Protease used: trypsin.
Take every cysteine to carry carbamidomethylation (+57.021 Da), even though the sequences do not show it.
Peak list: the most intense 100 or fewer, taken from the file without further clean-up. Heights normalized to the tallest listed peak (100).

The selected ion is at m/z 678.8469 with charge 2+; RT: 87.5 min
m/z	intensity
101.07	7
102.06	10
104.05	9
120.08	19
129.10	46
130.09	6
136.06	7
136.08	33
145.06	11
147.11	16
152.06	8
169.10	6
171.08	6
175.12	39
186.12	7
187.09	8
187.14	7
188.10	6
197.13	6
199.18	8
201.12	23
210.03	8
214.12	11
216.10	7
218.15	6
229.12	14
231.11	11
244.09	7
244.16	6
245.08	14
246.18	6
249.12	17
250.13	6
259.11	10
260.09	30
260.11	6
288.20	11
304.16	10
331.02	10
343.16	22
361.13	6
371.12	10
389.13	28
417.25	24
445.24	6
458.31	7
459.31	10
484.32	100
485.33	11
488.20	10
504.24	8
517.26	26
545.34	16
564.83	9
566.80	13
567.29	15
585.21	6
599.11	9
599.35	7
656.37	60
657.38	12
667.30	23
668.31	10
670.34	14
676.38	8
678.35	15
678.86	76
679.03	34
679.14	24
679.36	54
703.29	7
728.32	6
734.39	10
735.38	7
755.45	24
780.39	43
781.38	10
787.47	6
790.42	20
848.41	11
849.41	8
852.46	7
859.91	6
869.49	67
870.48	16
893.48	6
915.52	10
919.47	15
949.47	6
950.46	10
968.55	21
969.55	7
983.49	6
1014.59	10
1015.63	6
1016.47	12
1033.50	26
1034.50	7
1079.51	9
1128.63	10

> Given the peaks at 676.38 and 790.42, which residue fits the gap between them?
The gap amounts to 114.04; the matching residue is asparagine (N) at residue mass 114.04.

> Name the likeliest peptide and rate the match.
- [-17.0265]-QIVNENMKIER (high)

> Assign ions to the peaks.
ion	m/z
Q immonium	101.07
E immonium	102.06
M immonium	104.05
y1	175.12
a2	197.13
y2	304.16
y3	417.25
y8²⁺	517.26
y4	545.34
y9²⁺	566.80
b5	567.29
precursor-NH3²⁺	670.34
y5	676.38
y6	790.42
y7	919.47
y8-NH3	1016.47
y8	1033.50
y8 iso1	1034.50